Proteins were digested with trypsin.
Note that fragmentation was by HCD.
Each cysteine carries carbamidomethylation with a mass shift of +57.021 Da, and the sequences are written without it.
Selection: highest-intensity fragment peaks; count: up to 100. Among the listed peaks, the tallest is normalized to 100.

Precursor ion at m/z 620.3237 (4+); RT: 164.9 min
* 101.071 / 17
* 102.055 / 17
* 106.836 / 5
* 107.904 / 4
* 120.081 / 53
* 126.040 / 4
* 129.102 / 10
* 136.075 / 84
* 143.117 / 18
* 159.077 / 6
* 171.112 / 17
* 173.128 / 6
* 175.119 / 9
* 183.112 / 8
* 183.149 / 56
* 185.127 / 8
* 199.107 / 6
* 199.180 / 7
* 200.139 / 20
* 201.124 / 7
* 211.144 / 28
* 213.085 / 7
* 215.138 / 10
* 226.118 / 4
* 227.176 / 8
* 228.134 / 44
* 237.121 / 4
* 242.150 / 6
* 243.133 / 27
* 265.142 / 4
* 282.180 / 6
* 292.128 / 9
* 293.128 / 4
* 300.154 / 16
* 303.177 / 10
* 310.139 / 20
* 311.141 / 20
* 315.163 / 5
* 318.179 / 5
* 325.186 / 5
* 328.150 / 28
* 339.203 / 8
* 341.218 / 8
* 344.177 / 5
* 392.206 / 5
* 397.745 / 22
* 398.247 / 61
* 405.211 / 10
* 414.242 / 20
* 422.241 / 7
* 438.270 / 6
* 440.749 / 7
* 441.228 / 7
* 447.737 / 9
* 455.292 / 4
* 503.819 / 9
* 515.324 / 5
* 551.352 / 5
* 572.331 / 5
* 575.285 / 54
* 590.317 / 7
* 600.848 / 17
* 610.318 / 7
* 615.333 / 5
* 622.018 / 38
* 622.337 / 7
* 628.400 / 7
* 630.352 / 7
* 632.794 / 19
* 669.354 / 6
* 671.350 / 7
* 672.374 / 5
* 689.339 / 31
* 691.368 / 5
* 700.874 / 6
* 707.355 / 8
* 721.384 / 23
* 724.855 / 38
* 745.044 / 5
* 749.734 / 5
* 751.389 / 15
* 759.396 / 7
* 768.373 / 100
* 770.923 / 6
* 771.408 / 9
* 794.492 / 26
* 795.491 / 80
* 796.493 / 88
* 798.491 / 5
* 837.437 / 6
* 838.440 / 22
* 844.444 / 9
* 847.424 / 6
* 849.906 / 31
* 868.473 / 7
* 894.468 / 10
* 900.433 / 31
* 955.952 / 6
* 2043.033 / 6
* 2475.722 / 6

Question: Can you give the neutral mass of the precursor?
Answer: With 1.00728 as the proton mass, (m/z − 1.00728) × 4 = 2477.266 Da.

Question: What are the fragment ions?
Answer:
175.12,y_1 +R
303.18,y_2 +Q
265.14,y_4(2+) +PE
575.29,y_9(2+)
632.79,y_10(2+) +N(deam)
689.34,y_11(2+) +L
724.86,y_12(2+) +A
768.37,y_13(2+) +S
849.91,y_14(2+) +Y
900.43,y_15(2+) +T
228.13,b_2 +IN
341.22,b_3 +L
438.27,b_4 +P
551.35,b_5 +I
955.95,y_16-NH3(2+)
200.14,a_2
300.15,ALN(deam) internal
325.19,NLP internal
339.20,PIQ internal
101.07,imm. Q
102.06,imm. E
120.08,imm. F
136.08,imm. Y

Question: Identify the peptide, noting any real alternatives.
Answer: INLPIQTYSALN(deam)FRETSPEQR
Estimated probability: 0.99